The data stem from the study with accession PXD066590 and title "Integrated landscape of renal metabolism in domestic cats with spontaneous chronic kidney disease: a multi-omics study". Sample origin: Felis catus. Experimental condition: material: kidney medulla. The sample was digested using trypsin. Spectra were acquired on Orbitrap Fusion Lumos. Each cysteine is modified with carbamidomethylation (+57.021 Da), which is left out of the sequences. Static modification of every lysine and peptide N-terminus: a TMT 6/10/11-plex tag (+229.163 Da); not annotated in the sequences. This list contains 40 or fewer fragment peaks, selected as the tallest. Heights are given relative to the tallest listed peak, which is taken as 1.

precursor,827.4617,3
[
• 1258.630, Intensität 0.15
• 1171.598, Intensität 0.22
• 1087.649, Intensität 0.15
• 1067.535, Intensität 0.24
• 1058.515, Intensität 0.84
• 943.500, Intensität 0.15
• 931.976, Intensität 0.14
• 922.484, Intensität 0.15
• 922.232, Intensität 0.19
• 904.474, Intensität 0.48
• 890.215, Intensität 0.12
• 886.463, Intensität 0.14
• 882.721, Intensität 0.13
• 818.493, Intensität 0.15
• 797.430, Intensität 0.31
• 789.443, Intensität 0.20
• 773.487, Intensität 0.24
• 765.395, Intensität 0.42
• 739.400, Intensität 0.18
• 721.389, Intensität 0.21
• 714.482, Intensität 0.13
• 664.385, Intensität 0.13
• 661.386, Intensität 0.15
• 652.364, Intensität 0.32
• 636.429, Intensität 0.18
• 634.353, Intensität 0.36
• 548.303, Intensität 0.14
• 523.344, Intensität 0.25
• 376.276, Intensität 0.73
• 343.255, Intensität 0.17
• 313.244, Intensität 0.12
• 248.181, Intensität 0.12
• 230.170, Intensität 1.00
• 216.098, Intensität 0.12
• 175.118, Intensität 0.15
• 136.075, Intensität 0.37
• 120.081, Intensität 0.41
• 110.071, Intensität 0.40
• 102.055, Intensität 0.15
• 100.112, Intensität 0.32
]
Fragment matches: y1+ +K (376.276); y2+ +F (523.344); y3+ +L (636.429); y4+ +H (773.487); y7+ +TNV (1087.649); b3+ +GFN (548.303); b4+ +L (661.386); b5+ +Q (789.443); b6+ +D (904.474); b7+ +Y (1067.535); b6-H2O+ (886.463); imm(H) (110.071); imm(F) (120.081); imm(Y) (136.075); tag ion (230.170)
First choice: GFNLQDYLNVTNVHLFK (prob. 99%)
Chemical formula: C110[13C]8H180N26[15N]2O30; Calculated mass: 2479.3629 Da; Error: +0.1 ppm; Matched intensity: 48%; Cleavages seen: 10 of 16; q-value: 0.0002; From protein: Transglutaminase-like domain-containing protein (F13A1, A0ABI7ZQ87); Precursor neutral mass: 2479.363 Da